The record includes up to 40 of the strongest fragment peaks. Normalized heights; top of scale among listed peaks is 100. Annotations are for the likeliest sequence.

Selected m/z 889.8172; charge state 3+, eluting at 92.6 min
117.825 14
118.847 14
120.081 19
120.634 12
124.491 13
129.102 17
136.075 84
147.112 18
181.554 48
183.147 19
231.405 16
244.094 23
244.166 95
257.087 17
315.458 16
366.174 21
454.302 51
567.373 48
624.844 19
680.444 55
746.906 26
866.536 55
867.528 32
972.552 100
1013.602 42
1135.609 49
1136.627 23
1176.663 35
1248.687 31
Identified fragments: 147.112 [y(1)+] | 244.166 [y(2)+] | 454.302 [y(4)+] | 866.536 [y(8)+] | 1013.602 [y(9)+] | 1176.663 [y(10)+] | 680.444 [b(6)+] | 972.552 [b(8)+] | 1135.609 [b(9)+] | 1248.687 [b(10)+] | 624.844 [b(10)++] | 129.102 [y(1)-H2O+] | 120.081 [b(2)-NH3++] | 244.094 [internal NE] | 136.075 [immonium Y]
Top candidate: RVTPILYEYLNEYFGIELPIPK
ID confidence: 90%
Mods: none | Molecular formula: C129H195N27O34 | Theoretical neutral mass: 2666.4360 Da | Intensity explained: 69% | Protein: Uncharacterized protein (Dgri\GH17454, A0A0K2V3B5) | Position in protein: 270-291 | Species: Lepeophtheirus salmonis | Precursor neutral mass: 2666.430 Da

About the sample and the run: The sample comes from Lepeophtheirus salmonis. The study characterises major vault protein paralogues in the salmon louse and their expression across tissues. A single gel band at about 100 kDa from cement of adult female lice was analysed by proteomics to identify the protein. The sample: material: cement (egg string material); time: adult female; extract: SDS-PAGE gel band at 100 kDa. The protease used was trypsin. Instrument = Orbitrap Eclipse; fragmentation = HCD.